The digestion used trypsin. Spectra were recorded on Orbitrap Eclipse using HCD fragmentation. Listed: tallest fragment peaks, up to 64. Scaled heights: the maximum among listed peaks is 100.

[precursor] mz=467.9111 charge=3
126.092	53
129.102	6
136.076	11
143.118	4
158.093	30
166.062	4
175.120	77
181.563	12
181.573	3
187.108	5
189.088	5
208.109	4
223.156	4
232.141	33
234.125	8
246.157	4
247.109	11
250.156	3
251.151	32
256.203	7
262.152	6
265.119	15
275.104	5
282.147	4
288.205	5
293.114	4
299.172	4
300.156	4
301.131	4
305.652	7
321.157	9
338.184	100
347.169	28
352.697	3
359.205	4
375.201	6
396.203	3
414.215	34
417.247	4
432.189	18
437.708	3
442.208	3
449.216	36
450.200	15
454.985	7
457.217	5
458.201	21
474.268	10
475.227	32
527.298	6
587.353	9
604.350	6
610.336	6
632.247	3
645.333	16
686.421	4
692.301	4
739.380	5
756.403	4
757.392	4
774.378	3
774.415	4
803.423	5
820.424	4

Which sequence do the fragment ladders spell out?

Taking the precursor at m/z 467.9111 with its charge of 3+, we get a neutral mass of 1400.711 Da.

In the y series, reading runs from the C-terminus and begins at water plus a proton (19.018):
y1 175.120: +156.102 = R
y2 232.141: +57.021 = G
y3 347.169: +115.028 = D
y4 475.227: +128.058 = Q
y 645.333: +170.106 = possibly A + V, or G + L/I
y 774.378: +129.045 = E
Step from the last y ion to MH+: 627.34 = a gap of unknown composition

For the b series, read from the N-terminus and start from a proton (1.007):
b2 251.151: +250.144 = possibly H + L/I
b3 414.215: +163.064 = Y
b4 527.298: +113.083 = L/I
b6 757.392: +230.094 = possibly E + T, or M + V

The complement of y 774.378 lies 101.05 from b 527.298: T

Partial sequence: <250.144>YLTE<170.106>QDGR. Mass does not tell L from I, so L stands for either.

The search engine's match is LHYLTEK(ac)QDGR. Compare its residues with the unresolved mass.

250.144: LH, 250.143 by calculation
170.106: K(ac), 170.106 by calculation
Peptide mass: 1400.705 Da (calculated).

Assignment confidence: 99%
Assigned peaks: 126.092 Imm-K(ac)-NH3; 136.076 Imm-Y; 143.118 Imm-K(ac); 158.093 y1-NH3; 175.120 y1; 223.156 a2; 232.141 y2; 251.151 b2; 282.147 internal-EK(ac)-H2O; 299.172 internal-K(ac)Q; 300.156 internal-EK(ac); 301.131 internal-HY; 347.169 y3; 396.203 b3-H2O; 414.215 b3; 457.217 y4-H2O; 458.201 y4-NH3; 475.227 y4; 527.298 b4; 610.336 b5-H2O; 645.333 y5; 739.380 b6-H2O; 757.392 b6; 774.378 y6